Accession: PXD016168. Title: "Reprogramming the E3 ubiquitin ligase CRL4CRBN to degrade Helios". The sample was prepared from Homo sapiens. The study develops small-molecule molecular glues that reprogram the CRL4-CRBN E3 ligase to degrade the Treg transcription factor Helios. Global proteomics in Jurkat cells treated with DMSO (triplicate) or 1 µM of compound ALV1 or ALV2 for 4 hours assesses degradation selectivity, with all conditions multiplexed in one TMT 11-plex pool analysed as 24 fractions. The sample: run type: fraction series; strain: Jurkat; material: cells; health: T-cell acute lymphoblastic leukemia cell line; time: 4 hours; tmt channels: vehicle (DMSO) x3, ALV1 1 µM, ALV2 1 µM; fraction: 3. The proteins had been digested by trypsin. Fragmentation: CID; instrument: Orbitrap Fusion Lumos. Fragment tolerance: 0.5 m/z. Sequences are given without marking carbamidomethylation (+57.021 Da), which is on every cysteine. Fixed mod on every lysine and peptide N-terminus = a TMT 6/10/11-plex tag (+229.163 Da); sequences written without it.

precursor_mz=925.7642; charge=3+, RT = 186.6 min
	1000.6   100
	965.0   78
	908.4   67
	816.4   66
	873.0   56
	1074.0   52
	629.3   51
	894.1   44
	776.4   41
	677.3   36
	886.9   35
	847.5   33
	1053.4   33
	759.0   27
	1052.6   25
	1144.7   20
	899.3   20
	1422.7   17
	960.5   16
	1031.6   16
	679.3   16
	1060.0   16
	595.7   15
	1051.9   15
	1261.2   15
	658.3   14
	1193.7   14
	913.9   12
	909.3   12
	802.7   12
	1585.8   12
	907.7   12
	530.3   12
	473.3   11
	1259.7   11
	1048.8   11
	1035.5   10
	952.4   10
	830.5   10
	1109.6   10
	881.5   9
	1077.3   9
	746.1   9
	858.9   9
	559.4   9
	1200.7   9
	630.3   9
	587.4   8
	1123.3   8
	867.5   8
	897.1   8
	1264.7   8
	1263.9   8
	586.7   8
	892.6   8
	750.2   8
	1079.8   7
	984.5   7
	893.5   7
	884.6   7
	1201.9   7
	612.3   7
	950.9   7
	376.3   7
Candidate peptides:
* SSCDAMATHYYDLALAFPYNHV (prob. 99%)
Precursor error: +1.3 ppm
Explained intensity: 68%
Backbone bonds with an ion: 15 of 21
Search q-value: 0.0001
Protein: F-box/WD repeat-containing protein 8 (FBXW8, Q8N3Y1)
Residues: 577-598
Taxon: Homo sapiens
Precursor neutral mass: 2774.271 Da
Order taken from the database: S1-D4, A5-M6, P18-N20
Fragment annotation: a(2) 376.3; b(9)++ 595.7; y(5)-NH3 612.3; y(5) 629.3; b(10)++ 677.3; b(4) 679.3; b(11)++ 759.0; y(6) 776.4; b(12)++ 816.4; y(7)-NH3 830.5; y(7) 847.5; b(13)++ 873.0; b(6) 881.5; b(21)+++ 886.9; b(14)++ 908.4; b(7) 952.4; y(8) 960.5; b(15)++ 965.0; b(16)++ 1000.6; y(9) 1031.6; b(8)-H2O 1035.5; b(8) 1053.4; b(17)++ 1074.0; y(10) 1144.7; y(11) 1259.7; b(20)++ 1261.2; y(12) 1422.7; y(13) 1585.8